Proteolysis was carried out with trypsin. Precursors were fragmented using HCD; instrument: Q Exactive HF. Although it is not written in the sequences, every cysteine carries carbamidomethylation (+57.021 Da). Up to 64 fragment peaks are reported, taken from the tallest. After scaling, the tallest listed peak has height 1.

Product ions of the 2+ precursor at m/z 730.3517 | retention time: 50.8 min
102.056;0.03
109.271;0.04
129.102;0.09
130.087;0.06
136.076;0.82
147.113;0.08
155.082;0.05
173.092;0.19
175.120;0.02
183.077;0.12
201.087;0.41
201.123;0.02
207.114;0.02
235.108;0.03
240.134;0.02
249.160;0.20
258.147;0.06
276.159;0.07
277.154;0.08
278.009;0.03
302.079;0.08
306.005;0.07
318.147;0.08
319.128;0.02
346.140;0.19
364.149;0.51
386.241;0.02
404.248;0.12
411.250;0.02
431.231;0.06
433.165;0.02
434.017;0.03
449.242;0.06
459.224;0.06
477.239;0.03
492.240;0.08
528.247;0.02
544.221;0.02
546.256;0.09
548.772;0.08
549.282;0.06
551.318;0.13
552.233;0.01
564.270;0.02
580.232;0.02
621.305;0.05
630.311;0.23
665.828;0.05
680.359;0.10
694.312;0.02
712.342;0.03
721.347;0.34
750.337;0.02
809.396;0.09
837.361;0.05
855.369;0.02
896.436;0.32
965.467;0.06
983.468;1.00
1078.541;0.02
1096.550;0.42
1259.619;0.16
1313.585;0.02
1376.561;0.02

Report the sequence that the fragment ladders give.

Precursor neutral mass is 1458.689 Da (m/z 730.3517, charge state 2+).

Starting from water plus a proton (19.018), the y series reads from the C-terminus:
y1 147.113: +128.095 = K
y2 276.159: +129.046 = E
y3 404.248: +128.089 = K
y4 551.318: +147.070 = F
y5 680.359: +129.041 = E
y6 809.396: +129.037 = E
y7 896.436: +87.040 = S
y8 983.468: +87.032 = S
y9 1096.550: +113.082 = L/I
y10 1259.619: +163.069 = Y
Difference between MH+ and the last y ion: 200.08 = possibly A + E (order not shown)

Start at 1.007 (a proton) and follow the b series from the N-terminus:
b2 201.087: +200.080 = possibly A + E (order not shown)
b3 364.149: +163.062 = Y
b4 477.239: +113.090 = L/I
b5 564.270: +87.031 = S
b ion 1313.585: +749.315 = a gap of unknown composition
Subtracting water and the last b ion from MH+: 128.10 = K

So far the sequence reads (200.080 Da)YLSSEEFKEK, with masses in place of the unread parts. Mass does not tell L from I, so L stands for either.

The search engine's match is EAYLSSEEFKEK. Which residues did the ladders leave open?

The gap of 200.080 is EA, calculated 200.080.
The whole peptide comes to 1458.688 Da, against 1458.689 measured.

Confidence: secure
Fragment matches: 102.056: a1, 129.102: y1-H2O, 130.087: y1-NH3, 136.076: immonium Y, 147.113: y1, 173.092: a2, 183.077: b2-H2O, 201.087: b2, 201.123: int. LS, 207.114: int. AY-CO, 235.108: int. AY, 249.160: int. YL-CO, 258.147: y2-H2O, 276.159: y2, 277.154: int. YL, 346.140: b3-H2O, 364.149: b3, 386.241: y3-H2O, 404.248: y3, 449.242: a4, 459.224: b4-H2O, 477.239: b4, 492.240: y8++, 546.256: b5-H2O, 548.772: y9++, 551.318: y4, 564.270: b5, 621.305: y10-H2O++, 630.311: y10++, 665.828: y11++, 680.359: y5, 721.347: prec-H2O++, 809.396: y6, 896.436: y7, 965.467: y8-H2O, 983.468: y8, 1078.541: y9-H2O, 1096.550: y9, 1259.619: y10, 1313.585: b11